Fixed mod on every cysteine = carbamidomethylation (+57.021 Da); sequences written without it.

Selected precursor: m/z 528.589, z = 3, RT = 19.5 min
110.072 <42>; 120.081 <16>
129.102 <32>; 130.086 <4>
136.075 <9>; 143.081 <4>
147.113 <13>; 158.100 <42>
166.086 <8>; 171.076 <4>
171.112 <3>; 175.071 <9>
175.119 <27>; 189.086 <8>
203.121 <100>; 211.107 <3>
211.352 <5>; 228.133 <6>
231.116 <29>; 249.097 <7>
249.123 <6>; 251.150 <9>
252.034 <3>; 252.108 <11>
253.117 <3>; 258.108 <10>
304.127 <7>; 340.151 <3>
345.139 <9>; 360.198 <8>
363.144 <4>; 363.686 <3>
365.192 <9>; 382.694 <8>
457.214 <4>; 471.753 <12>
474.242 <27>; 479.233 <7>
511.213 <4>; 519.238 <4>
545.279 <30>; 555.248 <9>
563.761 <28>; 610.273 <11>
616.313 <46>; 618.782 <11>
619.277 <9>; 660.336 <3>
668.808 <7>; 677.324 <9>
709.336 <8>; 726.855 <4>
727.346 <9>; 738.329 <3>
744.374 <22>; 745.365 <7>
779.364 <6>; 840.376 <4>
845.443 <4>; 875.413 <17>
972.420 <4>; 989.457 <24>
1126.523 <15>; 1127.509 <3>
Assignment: MVVQHNMQAANANR (confidence 99%)
Modified residues: none; Chemical formula: C63H106N24O20S2; Explained intensity: 62%; Cleavages seen: 11 of 13; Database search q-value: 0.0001
Matched peaks:
* 203.121 = a(2)
* 616.313 = y(6)
* 110.072 = immonium H
* 545.279 = y(5)
* 231.116 = b(2)
* 563.761 = y(10)^2+
* 175.119 = y(1)
* 474.242 = y(4)
* 989.457 = y(9)
* 744.374 = y(7)
* 875.413 = y(8)
* 1126.523 = y(10)
* 252.108 = internal HN
* 677.324 = y(12)^2+
* 555.248 = y(10)-NH3^2+
* 619.277 = y(11)-NH3^2+
* 727.346 = y(7)-NH3
* 365.192 = internal VQH
* 360.198 = y(3)
* 479.233 = internal VQHN
* 668.808 = y(12)-NH3^2+
* 228.133 = internal VQ
* 457.214 = y(4)-NH3
* 840.376 = b(7)
* 726.855 = y(13)^2+
* 972.420 = y(9)-NH3
* 143.081 = internal AA

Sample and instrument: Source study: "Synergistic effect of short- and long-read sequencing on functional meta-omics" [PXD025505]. Peptides were generated by digestion with trypsin. The mass spectrometer was Q Exactive HF.